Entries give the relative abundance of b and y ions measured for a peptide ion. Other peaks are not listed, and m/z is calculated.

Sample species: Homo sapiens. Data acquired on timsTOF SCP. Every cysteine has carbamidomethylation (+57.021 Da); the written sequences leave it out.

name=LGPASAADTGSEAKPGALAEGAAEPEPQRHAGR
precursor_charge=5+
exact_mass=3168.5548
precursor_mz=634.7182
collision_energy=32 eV
# MZ,height,annotation
339.2027,172,b4
411.2281,332,y7++
426.2347,263,b5
440.2365,207,y4
475.7494,236,y8++
497.2718,218,b6
524.2758,1000,y9++
568.3090,358,b7
588.7971,549,y10++
596.3375,316,y5
624.3156,594,y11++
659.8342,313,y12++
683.3359,377,b8
688.3449,302,y13++
705.8466,172,b16++
741.3652,244,b17++
752.8662,347,y14++
784.3835,159,b9
788.3848,276,y15++
797.9072,265,b18++
821.4489,263,y7
833.4258,255,b19++
841.4050,228,b10
908.9561,268,y18++
926.4578,180,b21++
928.4371,82,b11
957.4825,233,y19++
961.9763,231,b22++
1256.6117,27,b14
END

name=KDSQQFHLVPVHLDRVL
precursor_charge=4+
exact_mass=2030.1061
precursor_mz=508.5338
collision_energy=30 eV
# MZ,height,annotation
244.1292,356,b2
376.7243,972,y6++
387.2714,266,y3
426.2585,439,y7++
436.2065,488,b7++
459.2198,256,b4
474.7849,1000,y8++
492.7485,367,b8++
502.2984,346,y4
524.3191,343,y9++
542.2827,367,b9++
587.2784,242,b5
590.8091,412,b10++
615.3824,491,y5
640.3433,332,b11++
649.3906,391,y11++
722.9248,298,y12++
734.3468,170,b6
752.4413,405,y6
851.5098,249,y7
871.4057,173,b7
948.5625,377,y8
984.4897,170,b8
1047.6310,253,y9
END

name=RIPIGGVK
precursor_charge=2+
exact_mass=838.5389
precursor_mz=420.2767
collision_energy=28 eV
# MZ,height,annotation
270.1924,266,b2
303.2027,223,y3
360.2242,376,y4
367.2452,291,b3
473.3082,362,y5
480.3293,316,b4
537.3508,277,b5
570.3610,344,y6
594.3722,1000,b6
683.4451,280,y7
693.4406,429,b7
END

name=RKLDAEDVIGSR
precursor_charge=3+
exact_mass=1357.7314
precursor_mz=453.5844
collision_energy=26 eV
# MZ,height,annotation
257.1608,84,b4++
285.2033,64,b2
292.6794,160,b5++
319.1725,553,y3
357.2007,112,b6++
388.2009,114,y7++
398.2874,206,b3
414.7141,162,b7++
432.2565,1000,y4
464.2484,104,b8++
513.3143,169,b4
531.3250,306,y5
584.3515,252,b5
646.3519,240,y6
713.3940,99,b6
775.3945,95,y7
828.4210,175,b7
846.4316,87,y8
927.4894,111,b8
END

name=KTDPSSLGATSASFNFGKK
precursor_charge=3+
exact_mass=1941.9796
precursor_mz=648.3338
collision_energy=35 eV
# MZ,height,annotation
393.7032,644,b8++
414.2242,550,y7++
543.7825,538,y10++
593.3406,56,y5
616.2937,450,b6
729.3777,994,b7
740.4090,806,y6
786.3992,425,b8
827.4410,269,y7
857.4258,1000,y17++
END

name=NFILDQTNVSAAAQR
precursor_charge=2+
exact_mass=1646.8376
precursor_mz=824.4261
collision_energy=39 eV
# MZ,height,annotation
262.1186,275,b2
303.1775,152,y2
374.2146,157,y3
375.2027,1000,b3
445.2518,471,y4
488.2867,503,b4
516.2889,441,y5
603.3137,573,b5
603.3209,728,y6
702.3893,46,y7
731.3723,256,b6
816.4323,711,y8
832.4199,199,b7
917.4799,605,y9
1045.5312,363,b9
1045.5385,229,y10
1160.5654,268,y11
1203.6005,58,b11
1273.6495,97,y12
1274.6376,429,b12
END

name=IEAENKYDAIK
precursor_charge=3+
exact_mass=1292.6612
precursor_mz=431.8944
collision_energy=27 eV
# MZ,height,annotation
260.1969,730,y2
314.1711,191,b3
331.2340,696,y3
426.2347,1000,y7++
443.2137,887,b4
446.2609,400,y4
482.2245,661,b8++
490.7560,809,y8++
526.2745,644,y9++
590.7958,609,y10++
609.3243,165,y5
685.3515,478,b6
737.4192,400,y6
851.4622,261,y7
980.5048,504,y8
1034.4789,330,b9
END

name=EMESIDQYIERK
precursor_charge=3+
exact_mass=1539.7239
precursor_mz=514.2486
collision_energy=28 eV
# MZ,height,annotation
390.1329,585,b3
432.2565,658,y3
476.2484,730,y7++
576.3064,408,y9++
640.8277,1000,y10++
708.4039,355,y5
951.4894,395,y7
END

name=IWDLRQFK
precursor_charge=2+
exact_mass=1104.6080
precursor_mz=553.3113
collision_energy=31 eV
# MZ,height,annotation
422.2398,607,y3
578.3409,616,y4
691.4250,679,y5
806.4519,1000,y6
812.4413,232,b6
959.5098,402,b7
992.5312,259,y7
END

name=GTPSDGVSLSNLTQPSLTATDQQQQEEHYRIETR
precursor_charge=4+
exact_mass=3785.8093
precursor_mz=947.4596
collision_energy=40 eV
# MZ,height,annotation
458.1881,891,b5
614.2780,875,b7
808.8924,688,y12++
872.9217,1000,y13++
901.4261,188,b10
930.4352,766,y14++
980.9590,547,y15++
1016.4776,969,y16++
1067.0015,703,y17++
1167.0594,375,y19++
1215.5858,734,y20++
1357.6594,312,b14
END

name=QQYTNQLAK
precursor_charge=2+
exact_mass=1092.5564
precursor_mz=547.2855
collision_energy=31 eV
# MZ,height,annotation
331.2340,804,y3
459.2926,739,y4
521.2354,398,b4
573.3355,370,y5
674.3832,587,y6
763.3370,717,b6
837.4465,1000,y7
965.5051,587,y8
END

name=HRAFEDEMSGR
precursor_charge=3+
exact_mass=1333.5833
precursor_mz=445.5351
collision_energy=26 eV
# MZ,height,annotation
232.1404,587,y2
294.1673,458,b2
319.1725,691,y3
321.1613,1000,b5++
365.2044,398,b3
378.6748,702,b6++
443.1961,632,b7++
450.2129,846,y4
508.7164,587,b8++
512.2728,478,b4
579.2555,368,y5
599.2695,527,y10++
641.3154,264,b5
694.2825,557,y6
756.3423,468,b6
823.3251,612,y7
885.3849,303,b7
970.3935,274,y8
1016.4254,264,b8
1041.4305,443,y9
END